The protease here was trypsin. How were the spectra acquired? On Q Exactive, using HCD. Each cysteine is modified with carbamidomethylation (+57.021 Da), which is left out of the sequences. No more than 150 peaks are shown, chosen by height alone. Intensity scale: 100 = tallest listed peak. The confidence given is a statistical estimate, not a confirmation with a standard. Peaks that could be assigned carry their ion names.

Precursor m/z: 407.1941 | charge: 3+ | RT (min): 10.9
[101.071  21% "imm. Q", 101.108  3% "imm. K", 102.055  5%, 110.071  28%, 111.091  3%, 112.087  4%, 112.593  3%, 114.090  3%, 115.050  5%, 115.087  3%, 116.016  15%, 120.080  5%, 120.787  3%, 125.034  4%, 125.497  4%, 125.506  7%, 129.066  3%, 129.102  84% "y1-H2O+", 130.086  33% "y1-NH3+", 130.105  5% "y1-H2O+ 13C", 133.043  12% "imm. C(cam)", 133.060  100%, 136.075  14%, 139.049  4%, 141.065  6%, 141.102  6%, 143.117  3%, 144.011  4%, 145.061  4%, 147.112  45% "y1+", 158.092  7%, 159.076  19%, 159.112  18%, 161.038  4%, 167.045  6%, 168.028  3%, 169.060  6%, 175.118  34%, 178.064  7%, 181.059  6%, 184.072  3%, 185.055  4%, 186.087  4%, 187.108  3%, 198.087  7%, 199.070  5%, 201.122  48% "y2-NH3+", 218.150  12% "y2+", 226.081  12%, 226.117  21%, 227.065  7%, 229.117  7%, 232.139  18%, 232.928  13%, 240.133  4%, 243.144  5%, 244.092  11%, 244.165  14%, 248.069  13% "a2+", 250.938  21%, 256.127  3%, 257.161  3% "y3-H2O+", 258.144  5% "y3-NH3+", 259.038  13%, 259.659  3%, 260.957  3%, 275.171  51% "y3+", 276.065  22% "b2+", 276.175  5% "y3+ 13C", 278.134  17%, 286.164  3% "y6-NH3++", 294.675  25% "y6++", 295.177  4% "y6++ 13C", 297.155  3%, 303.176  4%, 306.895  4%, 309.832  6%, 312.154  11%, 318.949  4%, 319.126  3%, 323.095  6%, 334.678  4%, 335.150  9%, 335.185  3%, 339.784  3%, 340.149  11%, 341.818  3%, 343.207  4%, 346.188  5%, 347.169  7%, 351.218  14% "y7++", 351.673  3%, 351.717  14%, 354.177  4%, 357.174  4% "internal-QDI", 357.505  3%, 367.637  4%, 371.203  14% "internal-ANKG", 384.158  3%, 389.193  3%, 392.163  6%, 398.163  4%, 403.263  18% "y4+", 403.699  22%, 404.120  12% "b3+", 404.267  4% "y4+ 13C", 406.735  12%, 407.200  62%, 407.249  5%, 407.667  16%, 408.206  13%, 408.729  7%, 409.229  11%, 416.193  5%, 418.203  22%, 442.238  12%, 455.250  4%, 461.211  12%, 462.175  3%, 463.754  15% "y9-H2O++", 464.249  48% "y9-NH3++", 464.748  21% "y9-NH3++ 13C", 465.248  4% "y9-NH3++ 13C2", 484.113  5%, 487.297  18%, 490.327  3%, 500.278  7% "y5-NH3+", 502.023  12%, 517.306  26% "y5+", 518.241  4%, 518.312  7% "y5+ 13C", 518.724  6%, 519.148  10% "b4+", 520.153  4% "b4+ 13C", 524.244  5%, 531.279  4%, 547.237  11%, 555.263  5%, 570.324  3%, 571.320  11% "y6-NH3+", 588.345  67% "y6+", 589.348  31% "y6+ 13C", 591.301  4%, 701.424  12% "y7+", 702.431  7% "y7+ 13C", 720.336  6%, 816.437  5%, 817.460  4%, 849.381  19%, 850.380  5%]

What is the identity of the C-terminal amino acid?
Residue: lysine (K).

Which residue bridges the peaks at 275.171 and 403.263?
The gap equals 128.092 and corresponds to lysine (K), which has a residue mass of 128.095.

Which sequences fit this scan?
DCQDIANKGAK [very strong]